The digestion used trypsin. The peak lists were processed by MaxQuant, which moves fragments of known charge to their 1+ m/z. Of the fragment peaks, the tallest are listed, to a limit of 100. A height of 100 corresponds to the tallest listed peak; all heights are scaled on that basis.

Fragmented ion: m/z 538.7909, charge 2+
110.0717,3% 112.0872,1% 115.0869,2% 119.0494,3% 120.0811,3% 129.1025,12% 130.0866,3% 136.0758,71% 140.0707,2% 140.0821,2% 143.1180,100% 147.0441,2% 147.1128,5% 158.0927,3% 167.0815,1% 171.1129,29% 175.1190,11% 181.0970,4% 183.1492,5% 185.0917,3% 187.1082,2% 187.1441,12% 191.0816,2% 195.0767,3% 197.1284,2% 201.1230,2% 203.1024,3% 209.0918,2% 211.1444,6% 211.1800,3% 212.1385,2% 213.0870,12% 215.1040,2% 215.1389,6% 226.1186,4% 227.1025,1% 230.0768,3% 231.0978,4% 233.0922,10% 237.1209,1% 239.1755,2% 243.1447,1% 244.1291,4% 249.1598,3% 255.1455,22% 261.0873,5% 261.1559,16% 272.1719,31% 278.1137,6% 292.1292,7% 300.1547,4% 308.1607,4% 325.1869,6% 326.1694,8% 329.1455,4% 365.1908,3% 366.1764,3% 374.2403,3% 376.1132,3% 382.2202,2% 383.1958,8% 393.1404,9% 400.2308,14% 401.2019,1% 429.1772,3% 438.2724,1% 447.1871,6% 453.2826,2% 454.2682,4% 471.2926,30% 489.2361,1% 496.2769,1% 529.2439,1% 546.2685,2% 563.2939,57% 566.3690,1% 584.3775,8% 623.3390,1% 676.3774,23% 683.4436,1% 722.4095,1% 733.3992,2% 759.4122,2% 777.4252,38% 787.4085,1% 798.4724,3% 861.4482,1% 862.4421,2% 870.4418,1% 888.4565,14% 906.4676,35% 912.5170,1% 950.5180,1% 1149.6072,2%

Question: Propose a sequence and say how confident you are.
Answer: {"GIETLYQPR": 0.99}

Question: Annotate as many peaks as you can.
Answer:
* 112.0872 = imm. R-NH3
* 136.0758 = imm. Y
* 143.1180 = a2
* 158.0927 = y1-NH3
* 171.1129 = b2
* 175.1190 = y1
* 187.1441 = int(TL-CO)
* 197.1284 = int(TL-H2O)
* 203.1024 = int(ET-CO)
* 213.0870 = int(ET-H2O)
* 215.1389 = int(TL)
* 226.1186 = int(QP)
* 231.0978 = int(ET)
* 255.1455 = y2-NH3
* 272.1719 = y2
* 292.1292 = int(YQ)
* 300.1547 = b3
* 382.2202 = y3-H2O
* 383.1958 = b4-H2O
* 400.2308 = y3
* 401.2019 = b4
* 496.2769 = b5-H2O
* 546.2685 = y4-NH3
* 563.2939 = y4
* 676.3774 = y5
* 759.4122 = y6-H2O
* 777.4252 = y6
* 888.4565 = y7-H2O
* 906.4676 = y7

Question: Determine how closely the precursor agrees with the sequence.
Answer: Theoretical m/z = 538.7904, thus error = +1.0 ppm.

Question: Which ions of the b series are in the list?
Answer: b2, b3 and b4.

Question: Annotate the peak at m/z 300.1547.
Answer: It is b3 at m/z 300.1547: the first 3 residues (GIE), charge 1+.

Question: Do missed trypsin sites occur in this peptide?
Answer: None were missed.